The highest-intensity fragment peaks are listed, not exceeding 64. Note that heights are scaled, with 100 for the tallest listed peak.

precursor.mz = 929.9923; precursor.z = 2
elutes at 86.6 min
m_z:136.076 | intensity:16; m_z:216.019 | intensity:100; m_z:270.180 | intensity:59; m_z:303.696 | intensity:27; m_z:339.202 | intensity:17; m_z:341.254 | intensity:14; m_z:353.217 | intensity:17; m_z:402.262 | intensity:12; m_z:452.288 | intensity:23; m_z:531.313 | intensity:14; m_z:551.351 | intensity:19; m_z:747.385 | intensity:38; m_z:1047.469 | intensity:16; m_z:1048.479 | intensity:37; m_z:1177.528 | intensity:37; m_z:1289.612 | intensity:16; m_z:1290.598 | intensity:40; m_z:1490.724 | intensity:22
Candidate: IGVVTVLEGEN(+0.98)TDEALAK 90%
Molecular formula: C80H135N19O31 | Cleavages seen: 7 of 17 | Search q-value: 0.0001 | Measured neutral mass: 1857.970 Da
Explained peaks: b3 at 270.180; b5-H2O at 452.288; y5 at 531.313; b6-H2O at 551.351; y7 at 747.385; y10 at 1048.479; y11 at 1177.528; y12 at 1290.598; y14 at 1490.724

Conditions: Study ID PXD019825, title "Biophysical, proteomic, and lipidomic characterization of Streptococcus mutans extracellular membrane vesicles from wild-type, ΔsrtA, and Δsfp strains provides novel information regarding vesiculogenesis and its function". Organism of origin: Streptococcus mutans serotype C. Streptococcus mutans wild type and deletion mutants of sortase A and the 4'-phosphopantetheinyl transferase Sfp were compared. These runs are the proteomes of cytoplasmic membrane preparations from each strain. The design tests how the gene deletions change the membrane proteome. Experimental condition: material: cytoplasmic membrane; medium: Terleckyj defined medium; genotype: srtA deletion. Digestion was done with trypsin. Run on Q Exactive HF.